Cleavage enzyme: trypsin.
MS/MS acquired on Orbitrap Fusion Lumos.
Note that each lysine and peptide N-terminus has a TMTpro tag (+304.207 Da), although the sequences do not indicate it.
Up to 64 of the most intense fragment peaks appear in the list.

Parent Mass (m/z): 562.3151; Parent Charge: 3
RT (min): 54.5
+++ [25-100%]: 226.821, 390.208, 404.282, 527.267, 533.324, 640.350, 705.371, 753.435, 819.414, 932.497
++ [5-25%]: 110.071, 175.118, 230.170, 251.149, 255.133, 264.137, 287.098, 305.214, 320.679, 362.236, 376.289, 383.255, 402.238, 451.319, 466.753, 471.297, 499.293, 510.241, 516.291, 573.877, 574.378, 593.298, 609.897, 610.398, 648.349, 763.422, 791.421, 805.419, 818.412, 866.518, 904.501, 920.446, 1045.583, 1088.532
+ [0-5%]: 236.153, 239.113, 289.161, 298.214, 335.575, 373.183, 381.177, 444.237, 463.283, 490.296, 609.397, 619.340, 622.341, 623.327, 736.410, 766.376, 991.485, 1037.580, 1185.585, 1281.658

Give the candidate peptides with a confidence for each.
VEN[Deamidated]GNIILHTNR - almost certain, 99%

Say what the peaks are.
y(1)	175.118
y(2)	289.161
y(3)	390.208
y(4)	527.267
y(4) 2+	264.137
y(5)	640.350
y(5) 2+	320.679
y(6)	753.435
y(7)	866.518
y(9)	1037.580
y(11)	1281.658
b(1)	404.282
b(2)	533.324
b(3)	648.349
b(4)	705.371
b(5)	819.414
b(6)	932.497
b(7)	1045.583
y(3)-NH3	373.183
y(4)-NH3	510.241
y(4)-H2O 2+	255.133
y(5)-H2O	622.341
y(5)-NH3	623.327
y(6)-NH3	736.410
a(1)	376.289
a(5)	791.421
a(6)	904.501
internal HT	239.113
internal LH	251.149
internal N[Deamidated]GN	287.098
imm H	110.071
intact tag	305.214

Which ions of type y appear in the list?
y1, y2, y3, y4, y5, y6, y7, y9 and y11.